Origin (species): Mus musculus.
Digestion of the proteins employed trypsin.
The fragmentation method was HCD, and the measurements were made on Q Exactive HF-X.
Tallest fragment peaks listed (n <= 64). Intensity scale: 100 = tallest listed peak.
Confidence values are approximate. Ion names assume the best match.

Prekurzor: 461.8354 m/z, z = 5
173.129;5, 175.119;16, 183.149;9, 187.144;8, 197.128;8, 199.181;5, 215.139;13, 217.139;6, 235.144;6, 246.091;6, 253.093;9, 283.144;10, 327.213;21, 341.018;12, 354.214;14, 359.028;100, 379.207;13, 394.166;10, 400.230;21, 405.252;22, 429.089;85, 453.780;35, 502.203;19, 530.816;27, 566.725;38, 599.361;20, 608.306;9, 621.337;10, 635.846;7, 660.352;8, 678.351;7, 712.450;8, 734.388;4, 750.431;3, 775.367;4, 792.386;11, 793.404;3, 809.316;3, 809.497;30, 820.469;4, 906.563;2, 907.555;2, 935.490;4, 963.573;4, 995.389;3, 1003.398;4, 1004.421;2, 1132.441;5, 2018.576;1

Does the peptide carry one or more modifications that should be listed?
No, there is none to report.

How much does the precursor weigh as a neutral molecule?
It comes to 2304.141 Da, via (m/z − 1.00728) × 5.

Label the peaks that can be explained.
175.12 (y1), 354.21 (y10^3), 394.17 (b6^2), 400.23 (y3), 405.25 (y7^2), 453.78 (y8^2), 502.20 (b8^2), 530.82 (y10^2), 566.73 (b9^2), 599.36 (y5), 712.45 (y6), 809.50 (y7), 963.57 (y9), 1003.40 (b8), 1132.44 (b9)

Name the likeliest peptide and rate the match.
1. HWNHPDSEELPGPPIAKPQR - 99%

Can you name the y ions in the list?
y1, y3, y5, y6, y7, y8, y9 and y10.